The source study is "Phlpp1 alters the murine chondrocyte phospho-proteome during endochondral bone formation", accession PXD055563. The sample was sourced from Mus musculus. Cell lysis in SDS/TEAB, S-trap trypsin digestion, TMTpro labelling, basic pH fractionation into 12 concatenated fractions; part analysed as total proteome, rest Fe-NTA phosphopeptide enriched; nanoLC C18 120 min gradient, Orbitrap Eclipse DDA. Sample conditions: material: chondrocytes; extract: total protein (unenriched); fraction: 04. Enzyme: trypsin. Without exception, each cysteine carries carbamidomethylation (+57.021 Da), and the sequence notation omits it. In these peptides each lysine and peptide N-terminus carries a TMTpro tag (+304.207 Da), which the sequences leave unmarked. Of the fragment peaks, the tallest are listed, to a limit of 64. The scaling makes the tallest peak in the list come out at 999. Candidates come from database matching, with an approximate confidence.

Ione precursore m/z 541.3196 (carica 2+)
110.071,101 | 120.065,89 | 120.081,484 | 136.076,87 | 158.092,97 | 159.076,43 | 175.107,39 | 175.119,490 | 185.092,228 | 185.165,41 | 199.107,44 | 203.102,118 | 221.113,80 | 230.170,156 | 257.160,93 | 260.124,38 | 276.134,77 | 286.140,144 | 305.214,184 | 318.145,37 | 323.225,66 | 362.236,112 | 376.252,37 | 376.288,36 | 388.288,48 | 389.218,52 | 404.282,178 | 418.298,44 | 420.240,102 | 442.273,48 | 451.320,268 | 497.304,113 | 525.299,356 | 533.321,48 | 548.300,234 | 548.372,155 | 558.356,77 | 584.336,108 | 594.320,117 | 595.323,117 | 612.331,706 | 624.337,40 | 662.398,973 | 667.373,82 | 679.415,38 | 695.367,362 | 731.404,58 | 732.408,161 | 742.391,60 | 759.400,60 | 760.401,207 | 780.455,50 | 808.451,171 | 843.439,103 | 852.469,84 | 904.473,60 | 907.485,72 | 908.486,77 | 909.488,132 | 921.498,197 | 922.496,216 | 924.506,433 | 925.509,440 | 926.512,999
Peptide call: DGAFLVR, probability 80%; or DFGALVR, probability 10%
The evidence is split between these peptides.
Precursor neutral mass: 1080.625 Da
Fragment annotation (best match): 175.119 [y1 +R], 662.398 [y6], 420.240 [b1 +D], 548.300 [b3 +GA], 695.367 [b4 +F], 808.451 [b5 +L], 158.092 [y1-NH3], 257.160 [y2-NH3], 667.373 [a4], 780.455 [a5], 276.134 [internal GAF], 389.218 [internal GAFL], 120.081 [Imm-F], 305.214 [whole tag]